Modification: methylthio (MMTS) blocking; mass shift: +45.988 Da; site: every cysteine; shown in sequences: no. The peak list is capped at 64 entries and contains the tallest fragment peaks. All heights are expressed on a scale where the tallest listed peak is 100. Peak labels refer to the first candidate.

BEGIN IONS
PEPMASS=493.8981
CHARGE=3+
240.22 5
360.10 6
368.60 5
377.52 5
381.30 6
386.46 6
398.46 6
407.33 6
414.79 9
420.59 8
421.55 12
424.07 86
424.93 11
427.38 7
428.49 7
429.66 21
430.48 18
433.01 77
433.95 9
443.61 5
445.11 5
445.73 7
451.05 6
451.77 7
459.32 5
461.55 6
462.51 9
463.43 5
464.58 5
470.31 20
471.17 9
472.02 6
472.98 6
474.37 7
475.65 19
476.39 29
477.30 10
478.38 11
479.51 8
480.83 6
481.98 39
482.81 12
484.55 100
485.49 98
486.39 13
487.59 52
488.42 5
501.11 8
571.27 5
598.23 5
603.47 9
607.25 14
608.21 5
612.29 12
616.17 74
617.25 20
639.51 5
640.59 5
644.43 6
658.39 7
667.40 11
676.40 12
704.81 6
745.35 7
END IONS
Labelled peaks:
| m/z | ion |
|---|---|
| 607.25 | y5 |
| 433.01 | y7++ |
| 612.29 | y10++ |
| 676.40 | y11++ |
| 501.11 | b5 |
| 616.17 | b6 |
| 745.35 | b7 |
| 487.59 | b9++ |
| 667.40 | b12++ or y11-H2O++ |
| 608.21 | y5 13C |
| 617.25 | b6 13C |
First choice: AGKEDDEKTETEK (almost certain)
Molecular formula: C59H98N16O28 | Matched intensity: 28% | Protein: Heparanase (BEMITA_LOCUS12369, A0A9P0AIW1) | Protein's organism: Bemisia tabaci | Residues the ladder does not order: A1-G2, E4-D5, E10-K13

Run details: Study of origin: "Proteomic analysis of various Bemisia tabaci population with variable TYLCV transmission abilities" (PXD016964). Material from Bemisia tabaci was analysed. Conditions of this sample: material: whole adult insects; medium: cotton seedlings. The digest was prepared with trypsin. Spectrometer: LTQ Orbitrap Velos. Fragment tolerance: 0.5 m/z.